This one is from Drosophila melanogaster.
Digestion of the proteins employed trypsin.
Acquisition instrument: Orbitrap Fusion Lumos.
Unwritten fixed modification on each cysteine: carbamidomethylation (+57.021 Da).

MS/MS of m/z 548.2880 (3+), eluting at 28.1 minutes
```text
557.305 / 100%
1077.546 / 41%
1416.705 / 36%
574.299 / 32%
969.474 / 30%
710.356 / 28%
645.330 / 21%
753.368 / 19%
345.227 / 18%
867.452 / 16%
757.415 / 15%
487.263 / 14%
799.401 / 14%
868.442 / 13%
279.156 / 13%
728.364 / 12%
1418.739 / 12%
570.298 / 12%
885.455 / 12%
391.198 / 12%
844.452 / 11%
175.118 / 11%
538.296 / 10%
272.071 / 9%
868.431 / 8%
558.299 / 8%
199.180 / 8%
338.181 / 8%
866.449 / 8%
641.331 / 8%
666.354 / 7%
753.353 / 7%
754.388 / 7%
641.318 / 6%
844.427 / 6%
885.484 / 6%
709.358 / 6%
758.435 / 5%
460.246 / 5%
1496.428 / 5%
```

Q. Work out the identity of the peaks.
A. 557.305 y5 | 969.474 b10-H2O | 710.356 b7-H2O | 345.227 y3 | 757.415 y7 | 799.401 b8 | 279.156 y5++ | 728.364 b7 | 570.298 b5 | 391.198 b8-H2O++ | 844.452 y8 | 175.118 y1 | 868.431 b9-H2O | 641.331 b6 | 641.318 b13-NH3++ | 460.246 y4

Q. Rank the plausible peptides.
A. RNDALASASTVPDVAR
Confidence in the match: 99%

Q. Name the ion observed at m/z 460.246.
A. The signal at m/z 460.246 corresponds to y4, namely the last 4 residues (DVAR), charge 1+.